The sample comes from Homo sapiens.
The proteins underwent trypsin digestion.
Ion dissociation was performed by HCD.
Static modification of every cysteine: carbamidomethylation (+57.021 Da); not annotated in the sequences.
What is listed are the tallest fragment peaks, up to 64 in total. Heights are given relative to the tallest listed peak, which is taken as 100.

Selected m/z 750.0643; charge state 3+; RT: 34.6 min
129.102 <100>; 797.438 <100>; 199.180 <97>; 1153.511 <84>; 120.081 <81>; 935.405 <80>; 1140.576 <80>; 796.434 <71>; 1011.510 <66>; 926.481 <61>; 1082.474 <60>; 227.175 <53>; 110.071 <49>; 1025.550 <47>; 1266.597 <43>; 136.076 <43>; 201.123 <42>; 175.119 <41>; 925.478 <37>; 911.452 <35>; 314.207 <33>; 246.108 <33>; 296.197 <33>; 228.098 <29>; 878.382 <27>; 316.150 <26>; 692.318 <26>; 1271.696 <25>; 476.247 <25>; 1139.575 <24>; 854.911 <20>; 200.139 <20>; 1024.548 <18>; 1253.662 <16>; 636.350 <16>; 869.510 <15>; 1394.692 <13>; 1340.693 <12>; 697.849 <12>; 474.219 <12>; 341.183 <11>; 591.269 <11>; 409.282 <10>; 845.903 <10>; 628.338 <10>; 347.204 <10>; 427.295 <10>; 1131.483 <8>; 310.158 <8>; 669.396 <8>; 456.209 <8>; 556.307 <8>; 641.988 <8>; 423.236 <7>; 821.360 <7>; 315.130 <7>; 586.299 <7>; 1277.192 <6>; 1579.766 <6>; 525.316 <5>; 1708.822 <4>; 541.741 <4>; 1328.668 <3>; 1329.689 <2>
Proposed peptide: ILSLLEGQKIAFGGETDEATR, probability 99%
Formula: C98H162N26O34
Theoretical neutral mass: 2247.1747 Da
Precursor error: -1.6 ppm
Intensity explained: 50%
Protein match: Aldehyde dehydrogenase family 3 member A2 (ALDH3A2, P51648)
Location: 291-311
Peaks accounted for:
| m/z | ion |
|---|---|
| 199.18 | a2 |
| 1153.51 | y11 |
| 120.08 | imm F |
| 935.41 | y9 |
| 1011.51 | y19++ |
| 1082.47 | y10 |
| 227.18 | b2 |
| 1266.60 | y12 |
| 201.12 | internal LS |
| 175.12 | y1 |
| 911.45 | y17++ |
| 314.21 | b3 |
| 296.20 | b3-H2O |
| 878.38 | y8 |
| 692.32 | y6 |
| 476.25 | y4 |
| 854.91 | y16++ |
| 1394.69 | y13 |
| 697.85 | y13++ |
| 591.27 | y5 |
| 409.28 | b4-H2O |
| 845.90 | y16-H2O++ |
| 347.20 | y3 |
| 427.30 | b4 |
| 821.36 | y7 |
| 315.13 | internal EGQ |
| 1579.77 | y15 |
| 1708.82 | y16 |
| 541.74 | y10++ |